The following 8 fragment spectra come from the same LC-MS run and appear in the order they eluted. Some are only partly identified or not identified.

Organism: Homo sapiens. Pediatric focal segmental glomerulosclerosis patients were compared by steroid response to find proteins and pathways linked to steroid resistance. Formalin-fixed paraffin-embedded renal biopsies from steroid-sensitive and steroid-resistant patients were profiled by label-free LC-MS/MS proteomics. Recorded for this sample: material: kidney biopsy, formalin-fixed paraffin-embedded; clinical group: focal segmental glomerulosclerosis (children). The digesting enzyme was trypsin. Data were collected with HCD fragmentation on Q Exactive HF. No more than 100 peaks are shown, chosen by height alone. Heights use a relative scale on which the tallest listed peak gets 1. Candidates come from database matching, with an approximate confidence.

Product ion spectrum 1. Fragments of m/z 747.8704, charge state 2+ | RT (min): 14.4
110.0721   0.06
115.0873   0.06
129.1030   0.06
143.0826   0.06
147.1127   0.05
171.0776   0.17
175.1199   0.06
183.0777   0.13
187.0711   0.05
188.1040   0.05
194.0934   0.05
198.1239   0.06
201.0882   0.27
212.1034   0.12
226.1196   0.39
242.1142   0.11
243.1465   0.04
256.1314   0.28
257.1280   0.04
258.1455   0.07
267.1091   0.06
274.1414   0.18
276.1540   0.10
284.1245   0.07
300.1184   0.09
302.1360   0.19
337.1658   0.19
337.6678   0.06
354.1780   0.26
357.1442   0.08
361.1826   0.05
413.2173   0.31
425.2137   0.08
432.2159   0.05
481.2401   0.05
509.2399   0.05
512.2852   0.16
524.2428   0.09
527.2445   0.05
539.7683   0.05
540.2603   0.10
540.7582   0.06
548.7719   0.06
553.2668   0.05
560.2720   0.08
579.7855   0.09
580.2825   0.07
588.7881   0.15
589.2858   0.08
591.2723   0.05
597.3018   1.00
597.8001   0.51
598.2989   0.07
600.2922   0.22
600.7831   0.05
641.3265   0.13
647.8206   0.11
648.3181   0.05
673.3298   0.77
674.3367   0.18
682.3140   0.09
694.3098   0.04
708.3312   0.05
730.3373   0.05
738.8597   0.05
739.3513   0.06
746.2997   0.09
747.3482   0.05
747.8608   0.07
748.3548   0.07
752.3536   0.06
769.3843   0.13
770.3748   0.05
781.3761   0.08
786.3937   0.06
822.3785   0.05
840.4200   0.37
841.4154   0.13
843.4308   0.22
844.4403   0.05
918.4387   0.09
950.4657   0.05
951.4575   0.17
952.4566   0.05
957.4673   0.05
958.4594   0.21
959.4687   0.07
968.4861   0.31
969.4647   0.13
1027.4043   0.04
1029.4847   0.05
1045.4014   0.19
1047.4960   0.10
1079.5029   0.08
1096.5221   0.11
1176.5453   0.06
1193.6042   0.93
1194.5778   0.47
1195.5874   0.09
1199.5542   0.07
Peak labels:
147.1127 → y(1)+
276.1540 → y(2)+
413.2173 → y(3)+
512.2852 → y(4)+
641.3265 → y(5)+
769.3843 → y(6)+
840.4200 → y(7)+
968.4861 → y(8)+
1096.5221 → y(9)+
548.7719 → y(9)++
1193.6042 → y(10)+
597.3018 → y(10)++
647.8206 → y(11)++
201.0882 → b(2)+
302.1360 → b(3)+
527.2445 → b(5)+
129.1030 → y(1)-H2O+
258.1455 → y(2)-H2O+
752.3536 → y(6)-NH3+
950.4657 → y(8)-H2O+
951.4575 → y(8)-NH3+
1079.5029 → y(9)-NH3+
539.7683 → y(9)-H2O++
540.2603 → y(9)-NH3++
1176.5453 → y(10)-NH3+
588.7881 → y(10)-NH3++
183.0777 → b(2)-H2O+
284.1245 → b(3)-H2O+
509.2399 → b(5)-H2O+
708.3312 → b(7)-H2O+
274.1414 → a(3)+
738.8597 → prec-H2O++
739.3513 → prec-NH3++
747.8608 → prec++
198.1239 → int. PQ-CO
226.1196 → int. PQ
267.1091 → int. HE
354.1780 → int. PQQ
425.2137 → int. PQQA
682.3140 → int. PQQAQE
110.0721 → imm. H
540.7582 → y(9)-NH3++ M+1
589.2858 → y(10)-NH3++ M+1
597.8001 → y(10)++ M+1
598.2989 → y(10)++ M+2
648.3181 → y(11)++ M+1
952.4566 → y(8)-NH3+ M+1
Interpretation: (+27.99)-TATPQQAQEVHEK [0.85]
Modifications: formylation on the N-terminus | Intensity explained: 57% | Cleavages seen: 11 of 12 | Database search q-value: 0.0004 | Precursor neutral mass: 1493.726 Da

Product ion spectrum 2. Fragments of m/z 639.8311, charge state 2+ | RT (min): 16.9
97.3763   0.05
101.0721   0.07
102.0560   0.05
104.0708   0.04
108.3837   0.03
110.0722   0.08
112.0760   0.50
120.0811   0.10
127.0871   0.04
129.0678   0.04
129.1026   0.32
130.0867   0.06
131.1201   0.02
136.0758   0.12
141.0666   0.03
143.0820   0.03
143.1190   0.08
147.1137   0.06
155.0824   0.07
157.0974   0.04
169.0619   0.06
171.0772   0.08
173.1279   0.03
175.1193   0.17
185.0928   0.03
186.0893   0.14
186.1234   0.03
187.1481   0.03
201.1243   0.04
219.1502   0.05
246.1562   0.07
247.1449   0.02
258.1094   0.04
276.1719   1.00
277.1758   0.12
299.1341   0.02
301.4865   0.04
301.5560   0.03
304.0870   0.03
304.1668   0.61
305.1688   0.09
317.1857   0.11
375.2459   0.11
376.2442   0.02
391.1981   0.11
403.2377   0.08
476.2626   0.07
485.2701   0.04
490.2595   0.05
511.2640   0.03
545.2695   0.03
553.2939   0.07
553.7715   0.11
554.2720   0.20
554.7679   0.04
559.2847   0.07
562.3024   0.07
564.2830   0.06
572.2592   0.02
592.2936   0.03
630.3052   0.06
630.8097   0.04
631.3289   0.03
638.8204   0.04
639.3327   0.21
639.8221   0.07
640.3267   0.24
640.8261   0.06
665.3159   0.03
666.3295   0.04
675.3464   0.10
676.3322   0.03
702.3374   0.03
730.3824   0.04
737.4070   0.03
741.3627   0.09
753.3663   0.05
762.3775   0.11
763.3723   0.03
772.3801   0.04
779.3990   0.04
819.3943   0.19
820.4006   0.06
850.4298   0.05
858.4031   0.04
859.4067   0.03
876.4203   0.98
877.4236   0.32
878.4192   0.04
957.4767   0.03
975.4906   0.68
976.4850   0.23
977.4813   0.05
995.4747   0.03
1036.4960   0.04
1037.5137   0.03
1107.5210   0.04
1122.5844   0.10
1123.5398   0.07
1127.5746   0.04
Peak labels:
175.1193 → y(1)+
391.1981 → y(3)+
490.2595 → y(4)+
675.3464 → y(6)+
762.3775 → y(7)+
819.3943 → y(8)+
876.4203 → y(9)+
304.1668 → b(2)+
403.2377 → b(3)+
975.4906 → b(10)+
858.4031 → y(9)-H2O+
957.4767 → b(10)-H2O+
129.1026 → a(1)+
276.1719 → a(2)+
375.2459 → a(3)+
157.0974 → int. VG
186.0893 → int. GQ
219.1502 → int. FV-CO
247.1449 → int. FV
101.0721 → imm. Q
102.0560 → imm. E
120.0811 → imm. F
277.1758 → a(2)+ M+1
305.1688 → b(2)+ M+1
820.4006 → y(8)+ M+1
859.4067 → y(9)-H2O+ M+1
877.4236 → y(9)+ M+1
878.4192 → y(9)+ M+2
Interpretation: K(+27.99)FVGGSGQVSER [0.75] or (+27.99)-KFVGGSGQVSER [0.15]
Precursor neutral mass: 1277.648 Da

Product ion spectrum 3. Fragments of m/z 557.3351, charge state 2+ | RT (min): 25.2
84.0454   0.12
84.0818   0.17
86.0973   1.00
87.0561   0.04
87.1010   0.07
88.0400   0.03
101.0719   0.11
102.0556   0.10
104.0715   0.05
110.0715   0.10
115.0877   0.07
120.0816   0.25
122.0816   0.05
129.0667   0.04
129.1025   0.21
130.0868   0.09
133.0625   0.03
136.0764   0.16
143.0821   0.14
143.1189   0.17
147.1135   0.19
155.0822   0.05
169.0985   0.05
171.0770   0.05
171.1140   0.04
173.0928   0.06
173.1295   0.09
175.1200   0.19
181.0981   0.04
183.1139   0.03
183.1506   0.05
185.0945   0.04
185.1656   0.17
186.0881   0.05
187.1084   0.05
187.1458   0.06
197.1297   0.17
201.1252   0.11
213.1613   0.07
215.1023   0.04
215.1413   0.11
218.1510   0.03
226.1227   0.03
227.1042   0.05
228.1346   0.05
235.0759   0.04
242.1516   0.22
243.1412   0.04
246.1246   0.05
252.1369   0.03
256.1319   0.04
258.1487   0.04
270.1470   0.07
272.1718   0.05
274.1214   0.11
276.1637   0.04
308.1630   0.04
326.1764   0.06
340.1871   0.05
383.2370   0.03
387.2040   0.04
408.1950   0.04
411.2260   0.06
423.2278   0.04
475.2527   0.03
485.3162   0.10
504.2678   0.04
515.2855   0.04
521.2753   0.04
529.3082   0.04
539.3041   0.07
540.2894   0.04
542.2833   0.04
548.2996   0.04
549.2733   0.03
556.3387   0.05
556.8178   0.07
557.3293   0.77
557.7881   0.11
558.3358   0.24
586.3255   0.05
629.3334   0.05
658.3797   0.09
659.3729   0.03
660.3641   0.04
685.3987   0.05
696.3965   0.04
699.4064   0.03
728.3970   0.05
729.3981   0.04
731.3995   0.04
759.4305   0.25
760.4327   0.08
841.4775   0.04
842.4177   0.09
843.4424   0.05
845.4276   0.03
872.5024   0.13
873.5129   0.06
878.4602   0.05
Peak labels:
147.1135 → y(1)+
218.1510 → y(2)+
658.3797 → y(6)+
759.4305 → y(7)+
143.0821 → b(2)+
242.1516 → b(3)+
129.1025 → y(1)-H2O+
130.0868 → y(1)-NH3+
201.1252 → y(2)-NH3+
115.0877 → a(2)+
557.3293 → prec++
340.1871 → int. PEI
411.2260 → int. PEIA
84.0454 → imm. E-H2O
84.0818 → imm. K-NH3
86.0973 → imm. L/I
102.0556 → imm. E
87.1010 → imm. L/I M+1
760.4327 → y(7)+ M+1
Interpretation: AAVITTPEIAK [0.99]
Modifications: none | Intensity explained: 42% | Cleavages seen: 6 of 10 | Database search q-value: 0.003 | Precursor neutral mass: 1112.656 Da

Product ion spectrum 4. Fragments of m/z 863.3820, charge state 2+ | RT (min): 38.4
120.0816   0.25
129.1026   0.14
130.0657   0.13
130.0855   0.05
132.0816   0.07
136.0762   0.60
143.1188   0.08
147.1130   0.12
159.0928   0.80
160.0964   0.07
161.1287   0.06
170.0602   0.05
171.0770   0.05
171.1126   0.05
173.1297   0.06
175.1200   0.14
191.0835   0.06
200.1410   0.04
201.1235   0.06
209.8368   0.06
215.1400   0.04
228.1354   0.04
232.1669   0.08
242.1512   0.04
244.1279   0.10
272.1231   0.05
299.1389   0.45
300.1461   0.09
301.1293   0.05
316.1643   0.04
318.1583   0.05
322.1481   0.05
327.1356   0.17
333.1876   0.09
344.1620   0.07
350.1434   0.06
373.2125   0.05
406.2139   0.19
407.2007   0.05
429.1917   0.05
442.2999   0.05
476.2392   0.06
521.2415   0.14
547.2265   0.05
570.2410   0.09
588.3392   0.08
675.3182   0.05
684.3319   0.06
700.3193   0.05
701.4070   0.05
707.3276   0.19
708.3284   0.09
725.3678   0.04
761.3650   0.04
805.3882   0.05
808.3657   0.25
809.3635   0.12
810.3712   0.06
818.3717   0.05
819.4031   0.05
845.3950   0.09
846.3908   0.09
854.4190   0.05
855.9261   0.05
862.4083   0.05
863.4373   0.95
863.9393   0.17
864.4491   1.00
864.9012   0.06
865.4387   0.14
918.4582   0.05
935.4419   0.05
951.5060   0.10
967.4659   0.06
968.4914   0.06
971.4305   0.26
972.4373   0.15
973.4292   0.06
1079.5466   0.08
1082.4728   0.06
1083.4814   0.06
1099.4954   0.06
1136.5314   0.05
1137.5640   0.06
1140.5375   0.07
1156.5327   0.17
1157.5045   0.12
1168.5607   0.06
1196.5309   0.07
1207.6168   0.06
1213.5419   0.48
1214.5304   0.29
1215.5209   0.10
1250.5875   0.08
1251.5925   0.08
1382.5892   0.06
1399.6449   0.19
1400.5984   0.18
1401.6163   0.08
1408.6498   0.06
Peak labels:
147.1130 → y(1)+
406.2139 → y(3)+
521.2415 → y(4)+
707.3276 → y(5)+
808.3657 → y(6)+
971.4305 → y(7)+
1099.4954 → y(8)+
1156.5327 → y(9)+
1213.5419 → y(10)+
1399.6449 → y(11)+
700.3193 → y(11)++
327.1356 → b(2)+
570.2410 → b(4)+
129.1026 → y(1)-H2O+
130.0855 → y(1)-NH3+
200.1410 → y(2)-H2O+
201.1235 → y(2)-NH3+
1082.4728 → y(8)-NH3+
1196.5309 → y(10)-NH3+
1382.5892 → y(11)-NH3+
299.1389 → a(2)+
301.1293 → int. WGG
429.1917 → int. WGGQ
136.0762 → imm. Y
159.0928 → imm. W
160.0964 → imm. W M+1
708.3284 → y(5)+ M+1
809.3635 → y(6)+ M+1
810.3712 → y(6)+ M+2
972.4373 → y(7)+ M+1
1083.4814 → y(8)-NH3+ M+1
Interpretation: YYWGGQYTWDM(+57.02)AK [0.70]
Precursor neutral mass: 1724.749 Da

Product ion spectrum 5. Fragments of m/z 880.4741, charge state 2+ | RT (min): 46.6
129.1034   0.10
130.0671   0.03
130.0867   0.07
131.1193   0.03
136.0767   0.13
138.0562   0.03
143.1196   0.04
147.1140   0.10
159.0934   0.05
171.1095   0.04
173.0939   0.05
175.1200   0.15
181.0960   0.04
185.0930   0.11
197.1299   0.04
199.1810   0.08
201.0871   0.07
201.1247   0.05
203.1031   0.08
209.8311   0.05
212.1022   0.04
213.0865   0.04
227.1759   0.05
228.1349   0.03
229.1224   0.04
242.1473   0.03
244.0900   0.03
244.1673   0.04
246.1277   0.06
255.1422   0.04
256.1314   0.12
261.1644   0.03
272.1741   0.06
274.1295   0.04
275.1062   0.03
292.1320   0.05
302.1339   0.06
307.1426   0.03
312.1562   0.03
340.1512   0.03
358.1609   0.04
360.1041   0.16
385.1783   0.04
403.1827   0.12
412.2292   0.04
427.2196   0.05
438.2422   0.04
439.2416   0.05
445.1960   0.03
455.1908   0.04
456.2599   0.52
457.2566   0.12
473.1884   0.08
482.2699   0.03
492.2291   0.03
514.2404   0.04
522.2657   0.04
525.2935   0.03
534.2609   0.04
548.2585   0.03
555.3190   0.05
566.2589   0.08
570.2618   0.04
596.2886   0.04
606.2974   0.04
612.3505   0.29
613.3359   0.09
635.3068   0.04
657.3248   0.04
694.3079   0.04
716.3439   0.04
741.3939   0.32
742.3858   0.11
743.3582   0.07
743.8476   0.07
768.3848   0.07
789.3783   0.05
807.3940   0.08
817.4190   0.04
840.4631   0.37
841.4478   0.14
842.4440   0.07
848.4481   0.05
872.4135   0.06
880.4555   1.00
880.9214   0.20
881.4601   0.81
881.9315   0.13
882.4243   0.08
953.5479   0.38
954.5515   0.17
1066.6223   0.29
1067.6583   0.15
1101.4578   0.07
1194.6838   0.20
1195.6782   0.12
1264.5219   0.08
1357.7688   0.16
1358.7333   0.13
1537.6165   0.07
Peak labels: no assignments
Interpretation: not identified
Precursor neutral mass: 1758.934 Da

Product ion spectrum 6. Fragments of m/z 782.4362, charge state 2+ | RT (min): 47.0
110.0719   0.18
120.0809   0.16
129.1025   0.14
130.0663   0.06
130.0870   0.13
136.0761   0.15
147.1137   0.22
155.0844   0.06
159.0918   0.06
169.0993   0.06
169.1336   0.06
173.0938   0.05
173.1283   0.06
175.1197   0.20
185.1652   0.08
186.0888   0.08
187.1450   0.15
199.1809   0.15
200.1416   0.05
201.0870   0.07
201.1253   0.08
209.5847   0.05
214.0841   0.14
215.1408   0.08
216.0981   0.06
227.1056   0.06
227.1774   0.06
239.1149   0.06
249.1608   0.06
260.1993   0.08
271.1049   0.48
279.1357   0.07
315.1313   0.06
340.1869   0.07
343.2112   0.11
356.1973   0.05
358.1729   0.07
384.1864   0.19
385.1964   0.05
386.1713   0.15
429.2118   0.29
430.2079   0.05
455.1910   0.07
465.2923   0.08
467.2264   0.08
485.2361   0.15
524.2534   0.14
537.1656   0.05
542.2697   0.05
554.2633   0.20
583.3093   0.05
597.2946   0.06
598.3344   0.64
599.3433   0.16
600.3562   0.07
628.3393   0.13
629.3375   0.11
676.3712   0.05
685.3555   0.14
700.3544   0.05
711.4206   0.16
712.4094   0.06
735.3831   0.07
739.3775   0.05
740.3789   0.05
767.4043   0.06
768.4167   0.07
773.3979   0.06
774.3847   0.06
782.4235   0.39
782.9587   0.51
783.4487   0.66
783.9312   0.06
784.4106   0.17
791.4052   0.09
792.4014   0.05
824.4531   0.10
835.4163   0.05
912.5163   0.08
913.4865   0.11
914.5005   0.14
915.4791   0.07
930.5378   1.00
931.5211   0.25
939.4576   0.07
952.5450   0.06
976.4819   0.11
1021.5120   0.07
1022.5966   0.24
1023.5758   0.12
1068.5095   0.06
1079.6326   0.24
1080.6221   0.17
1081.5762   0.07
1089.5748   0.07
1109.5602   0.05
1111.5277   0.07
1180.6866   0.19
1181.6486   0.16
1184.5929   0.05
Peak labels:
175.1197 → y(1)+
343.2112 → y(3)+
598.3344 → y(6)+
711.4206 → y(7)+
1022.5966 → y(10)+
1079.6326 → y(11)+
1180.6866 → y(12)+
214.0841 → b(2)+
271.1049 → b(3)+
384.1864 → b(4)+
485.2361 → b(5)+
542.2697 → b(6)+
467.2264 → b(5)-H2O+
524.2534 → b(6)-H2O+
186.0888 → a(2)+
356.1973 → a(4)+
599.3433 → y(6)+ M+1
Interpretation: (+27.99)-GQGLTGPTLLPGTPAR [0.90]
Modifications: formylation on the N-terminus | Intensity explained: 25% | Cleavages seen: 9 of 15 | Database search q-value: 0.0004 | Precursor neutral mass: 1562.858 Da

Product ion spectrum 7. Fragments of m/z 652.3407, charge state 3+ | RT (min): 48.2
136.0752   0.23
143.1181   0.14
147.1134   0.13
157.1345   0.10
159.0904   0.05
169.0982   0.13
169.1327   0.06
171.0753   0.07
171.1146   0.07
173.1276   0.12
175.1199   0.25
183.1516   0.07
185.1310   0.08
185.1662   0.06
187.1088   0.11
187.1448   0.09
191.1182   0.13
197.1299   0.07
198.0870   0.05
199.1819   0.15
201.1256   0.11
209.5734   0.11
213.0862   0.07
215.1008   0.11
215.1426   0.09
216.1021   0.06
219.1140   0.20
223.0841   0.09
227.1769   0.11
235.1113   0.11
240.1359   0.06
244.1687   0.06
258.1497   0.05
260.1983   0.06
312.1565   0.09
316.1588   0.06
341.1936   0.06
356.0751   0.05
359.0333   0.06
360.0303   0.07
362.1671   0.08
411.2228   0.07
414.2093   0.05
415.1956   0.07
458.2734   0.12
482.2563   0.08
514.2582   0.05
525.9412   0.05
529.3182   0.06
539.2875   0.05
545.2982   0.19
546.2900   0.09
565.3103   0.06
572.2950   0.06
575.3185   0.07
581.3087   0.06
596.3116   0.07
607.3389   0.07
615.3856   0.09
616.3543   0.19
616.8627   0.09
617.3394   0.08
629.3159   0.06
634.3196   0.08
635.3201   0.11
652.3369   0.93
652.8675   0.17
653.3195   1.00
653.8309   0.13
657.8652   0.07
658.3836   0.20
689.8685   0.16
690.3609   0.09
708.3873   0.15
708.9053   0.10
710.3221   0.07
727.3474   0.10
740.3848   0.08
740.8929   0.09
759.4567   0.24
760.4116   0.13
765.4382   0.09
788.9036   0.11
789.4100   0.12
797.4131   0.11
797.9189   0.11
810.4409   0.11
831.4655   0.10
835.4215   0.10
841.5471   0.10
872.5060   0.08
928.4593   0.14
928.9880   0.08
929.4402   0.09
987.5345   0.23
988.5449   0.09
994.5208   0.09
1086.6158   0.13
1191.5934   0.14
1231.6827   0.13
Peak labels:
175.1199 → y(1)+
615.3856 → y(5)+
841.5471 → y(7)+
529.3182 → y(9)++
1231.6827 → y(11)+
616.3543 → y(11)++
689.8685 → y(12)++
740.3848 → y(13)++
797.4131 → y(14)++
928.4593 → y(16)++
215.1008 → b(2)+
362.1671 → b(3)+
607.3389 → y(11)-H2O++
657.8652 → y(12)-CH4SO++
708.3873 → y(13)-CH4SO++
788.9036 → y(14)-NH3++
187.1088 → a(2)+
740.8929 → y(13)++ M+1
789.4100 → y(14)-NH3++ M+1
797.9189 → y(14)++ M+1
Interpretation: VDFNTM(+15.99)SSTDLLNALK(+14.02)R [0.80]
Precursor neutral mass: 1954.000 Da

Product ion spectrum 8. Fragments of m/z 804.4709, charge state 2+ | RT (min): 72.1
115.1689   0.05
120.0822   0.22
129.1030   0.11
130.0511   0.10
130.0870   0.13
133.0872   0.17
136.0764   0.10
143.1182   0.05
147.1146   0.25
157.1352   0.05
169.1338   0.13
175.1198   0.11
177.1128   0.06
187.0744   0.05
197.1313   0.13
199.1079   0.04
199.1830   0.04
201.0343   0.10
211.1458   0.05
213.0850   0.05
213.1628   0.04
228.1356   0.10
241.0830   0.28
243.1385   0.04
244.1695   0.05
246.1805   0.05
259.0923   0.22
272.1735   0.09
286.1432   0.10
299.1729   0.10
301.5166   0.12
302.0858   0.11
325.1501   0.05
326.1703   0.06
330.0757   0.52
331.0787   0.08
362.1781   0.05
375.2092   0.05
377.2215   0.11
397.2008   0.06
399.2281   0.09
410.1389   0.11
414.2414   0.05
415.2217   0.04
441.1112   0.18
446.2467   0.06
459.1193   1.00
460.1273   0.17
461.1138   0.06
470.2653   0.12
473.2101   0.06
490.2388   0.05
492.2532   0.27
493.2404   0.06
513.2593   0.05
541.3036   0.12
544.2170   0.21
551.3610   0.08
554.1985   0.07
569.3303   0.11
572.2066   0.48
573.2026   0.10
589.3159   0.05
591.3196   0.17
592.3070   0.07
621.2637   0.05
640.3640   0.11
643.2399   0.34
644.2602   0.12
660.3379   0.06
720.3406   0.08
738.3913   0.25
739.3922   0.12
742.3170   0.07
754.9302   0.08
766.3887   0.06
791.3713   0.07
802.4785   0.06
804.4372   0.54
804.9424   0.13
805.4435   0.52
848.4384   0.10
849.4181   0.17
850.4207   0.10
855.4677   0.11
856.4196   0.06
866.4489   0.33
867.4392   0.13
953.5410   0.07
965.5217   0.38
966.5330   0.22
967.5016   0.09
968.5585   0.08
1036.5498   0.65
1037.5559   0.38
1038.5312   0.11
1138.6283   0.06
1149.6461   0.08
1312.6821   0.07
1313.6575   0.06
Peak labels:
175.1198 → y(1)+
272.1735 → y(2)+
855.4677 → y(8)+
968.5585 → y(9)+
130.0511 → b(1)+
187.0744 → b(2)+
286.1432 → b(3)+
399.2281 → b(4)+
470.2653 → b(5)+
541.3036 → b(6)+
640.3640 → b(7)+
Interpretation: (+27.99)-TGVLAAVLASQPSIPR [0.40]
Precursor neutral mass: 1606.927 Da